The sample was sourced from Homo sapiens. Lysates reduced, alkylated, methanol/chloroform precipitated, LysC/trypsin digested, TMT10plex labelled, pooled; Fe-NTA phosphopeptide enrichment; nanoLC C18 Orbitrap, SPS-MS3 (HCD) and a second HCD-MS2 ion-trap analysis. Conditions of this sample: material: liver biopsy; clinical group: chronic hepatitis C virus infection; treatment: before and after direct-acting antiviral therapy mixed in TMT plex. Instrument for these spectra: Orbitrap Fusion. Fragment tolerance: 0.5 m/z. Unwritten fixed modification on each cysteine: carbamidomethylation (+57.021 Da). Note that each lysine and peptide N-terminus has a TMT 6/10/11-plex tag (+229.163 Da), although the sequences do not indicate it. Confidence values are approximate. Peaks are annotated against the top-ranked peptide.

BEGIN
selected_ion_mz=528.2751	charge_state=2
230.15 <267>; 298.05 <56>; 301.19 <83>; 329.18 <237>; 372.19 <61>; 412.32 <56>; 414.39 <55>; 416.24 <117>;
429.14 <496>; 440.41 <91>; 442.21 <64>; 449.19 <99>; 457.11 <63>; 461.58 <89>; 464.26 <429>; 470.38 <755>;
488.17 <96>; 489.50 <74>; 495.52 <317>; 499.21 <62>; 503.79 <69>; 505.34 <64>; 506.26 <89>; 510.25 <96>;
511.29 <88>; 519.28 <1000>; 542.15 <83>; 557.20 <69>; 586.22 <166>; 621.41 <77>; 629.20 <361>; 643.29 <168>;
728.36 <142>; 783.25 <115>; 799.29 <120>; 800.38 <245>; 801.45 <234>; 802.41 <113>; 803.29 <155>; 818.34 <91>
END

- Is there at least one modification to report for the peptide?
  Yes; phosphorylation on S7.

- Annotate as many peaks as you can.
  470.38 y4; 329.18 b1 +V; 416.24 b2 +S; 586.22 b4 +LG; 643.29 b5 +G; 372.19 y4-H3PO4; 429.14 y5-H3PO4; 542.15 y6-H3PO4; 629.20 y7-H3PO4; 783.25 b7-H3PO4; 301.19 a1; 519.28 p-H2O++

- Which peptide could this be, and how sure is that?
  * VSLGGAS[+79.9663]R (confidence 0.99)

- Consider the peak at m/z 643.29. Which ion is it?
  The ion b5 gives the peak at m/z 643.29; it corresponds to the first 5 residues (VSLGG), charge 1+.

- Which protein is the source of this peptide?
  Ubiquitin-protein ligase E3C (UBE3C, Q15386), residues 14 to 21.